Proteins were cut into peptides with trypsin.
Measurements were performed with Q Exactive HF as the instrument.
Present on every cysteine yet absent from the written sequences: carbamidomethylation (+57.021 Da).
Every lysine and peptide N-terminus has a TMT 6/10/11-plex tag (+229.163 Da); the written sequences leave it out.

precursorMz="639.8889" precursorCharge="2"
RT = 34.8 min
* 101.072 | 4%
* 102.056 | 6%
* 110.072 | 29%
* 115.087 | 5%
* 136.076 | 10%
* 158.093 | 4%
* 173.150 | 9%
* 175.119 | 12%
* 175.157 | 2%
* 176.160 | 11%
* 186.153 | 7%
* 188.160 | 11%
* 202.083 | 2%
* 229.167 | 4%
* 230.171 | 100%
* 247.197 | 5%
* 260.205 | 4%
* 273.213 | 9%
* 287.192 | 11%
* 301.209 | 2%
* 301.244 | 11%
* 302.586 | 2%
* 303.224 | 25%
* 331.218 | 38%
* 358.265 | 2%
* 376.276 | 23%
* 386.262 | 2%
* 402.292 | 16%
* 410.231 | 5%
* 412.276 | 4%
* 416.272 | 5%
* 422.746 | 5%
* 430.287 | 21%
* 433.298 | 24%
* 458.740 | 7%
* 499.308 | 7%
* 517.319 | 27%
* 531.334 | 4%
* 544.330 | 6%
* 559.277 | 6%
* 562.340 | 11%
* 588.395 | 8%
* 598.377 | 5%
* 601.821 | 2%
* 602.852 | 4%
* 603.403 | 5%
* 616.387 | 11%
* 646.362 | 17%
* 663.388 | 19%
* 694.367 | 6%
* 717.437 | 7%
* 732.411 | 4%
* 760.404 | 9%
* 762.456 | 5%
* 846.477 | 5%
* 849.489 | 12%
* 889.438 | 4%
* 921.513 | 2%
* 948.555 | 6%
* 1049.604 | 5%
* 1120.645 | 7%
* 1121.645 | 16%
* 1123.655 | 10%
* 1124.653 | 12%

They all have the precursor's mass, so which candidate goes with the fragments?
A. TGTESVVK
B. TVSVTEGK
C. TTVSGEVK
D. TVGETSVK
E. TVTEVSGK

Candidate B.

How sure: secure
Fragment assignments:
Imm-E	102.056
tag ion	230.171
a1	303.224
b1	331.218
y1-H2O	358.265
y1	376.276
a2	402.292
b2-H2O	412.276
y2-NH3	416.272
b2	430.287
y2	433.298
b3-H2O	499.308
b3	517.319
y3-H2O	544.330
y3	562.340
a4	588.395
b4-H2O	598.377
b4	616.387
y4-NH3	646.362
y4	663.388
b5	717.437
y5	762.456
b6	846.477
y6	849.489
y7	948.555